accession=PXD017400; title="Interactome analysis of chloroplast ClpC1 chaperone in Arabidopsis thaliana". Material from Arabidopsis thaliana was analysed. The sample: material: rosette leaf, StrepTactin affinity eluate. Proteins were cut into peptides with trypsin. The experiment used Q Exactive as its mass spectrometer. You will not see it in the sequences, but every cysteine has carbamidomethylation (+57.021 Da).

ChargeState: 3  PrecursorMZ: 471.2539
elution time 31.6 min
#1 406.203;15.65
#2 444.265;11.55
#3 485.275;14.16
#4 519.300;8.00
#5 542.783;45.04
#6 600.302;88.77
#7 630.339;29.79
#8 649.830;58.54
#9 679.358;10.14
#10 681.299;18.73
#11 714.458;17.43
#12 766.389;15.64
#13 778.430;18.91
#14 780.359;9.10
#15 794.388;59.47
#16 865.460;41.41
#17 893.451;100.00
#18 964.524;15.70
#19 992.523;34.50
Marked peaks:
y4+	519.300
y7++	485.275
y8++	542.783
y9++	600.302
y10++	649.830
b7+	893.451
a7+	865.460
Peptide candidates: {"LVDDRFFLVCK": 0.99}
PTMs: only the fixed ones; Formula: C65H102N16O17S; Theoretical neutral mass: 1410.7330 Da; Cleavages seen: 5 of 10; Measured neutral mass: 1410.740 Da; Stretches of unproven order: R5-F7, L8-K11